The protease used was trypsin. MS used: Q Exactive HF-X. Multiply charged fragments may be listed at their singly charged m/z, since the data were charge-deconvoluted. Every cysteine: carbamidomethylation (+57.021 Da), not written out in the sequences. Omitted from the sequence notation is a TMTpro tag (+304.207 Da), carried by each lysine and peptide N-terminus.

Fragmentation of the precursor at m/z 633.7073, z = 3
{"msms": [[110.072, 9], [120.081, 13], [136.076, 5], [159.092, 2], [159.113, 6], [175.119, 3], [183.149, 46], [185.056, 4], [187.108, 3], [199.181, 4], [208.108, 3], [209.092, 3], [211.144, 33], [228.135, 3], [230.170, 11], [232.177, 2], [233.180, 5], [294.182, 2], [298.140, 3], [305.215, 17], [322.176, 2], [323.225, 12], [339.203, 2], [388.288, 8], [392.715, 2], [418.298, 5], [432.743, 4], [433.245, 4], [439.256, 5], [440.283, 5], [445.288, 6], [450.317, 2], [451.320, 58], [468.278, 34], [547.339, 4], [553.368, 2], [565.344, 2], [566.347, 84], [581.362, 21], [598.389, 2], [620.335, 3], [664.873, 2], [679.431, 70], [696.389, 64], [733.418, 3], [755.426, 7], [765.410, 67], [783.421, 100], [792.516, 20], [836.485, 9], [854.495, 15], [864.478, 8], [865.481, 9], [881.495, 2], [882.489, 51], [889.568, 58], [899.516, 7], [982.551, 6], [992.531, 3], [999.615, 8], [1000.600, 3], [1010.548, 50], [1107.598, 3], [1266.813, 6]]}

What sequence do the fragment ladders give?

Precursor m/z = 633.7073, charge = 3+, neutral mass = 1898.100 Da.

y ions read from the C-terminal end; the starting point is water plus a proton (19.018):
y1 451.320: +432.302 = K(+304.21)
y2 566.347: +115.027 = D
y3 679.431: +113.084 = L/I
y4 792.516: +113.085 = L/I
y5 889.568: +97.052 = P
Step from the last y ion to MH+: 1009.54 = a stretch that the mass alone does not identify

b ions read from the N-terminal end; the starting point is a proton (1.007):
b1 468.278: +467.271 = Y with the terminal +304.21
b2 581.362: +113.084 = L/I
b3 696.389: +115.027 = D
b4 783.421: +87.032 = S
b5 882.489: +99.068 = V
b6 1010.548: +128.059 = Q
b7 1107.598: +97.050 = P

Assigned peptide YLDSVQPLLDK, theoretical mass 1898.101 Da. The mass differences alone cannot distinguish L from I.

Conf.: very strong, 99%
Fragment ions: imm(Y) (136.076) | internal-SV-CO (159.113) | internal-PL-CO (183.149) | internal-SV (187.108) | internal-PL (211.144) | internal-VQ (228.135) | cleaved tag (305.215) | internal-QPL (339.203) | internal-PLLD (439.256) | a1 (440.283) | y5²⁺ (445.288) | y1 (451.320) | b1 (468.278) | a2 (553.368) | y2 (566.347) | b2 (581.362) | y3 (679.431) | b3 (696.389) | a4 (755.426) | b4-H2O (765.410) | b4 (783.421) | y4 (792.516) | a5 (854.495) | b5-H2O (864.478) | b5 (882.489) | y5 (889.568) | a6 (982.551) | b6-H2O (992.531) | y6-H2O (999.615) | y6-NH3 (1000.600) | b6 (1010.548) | b7 (1107.598)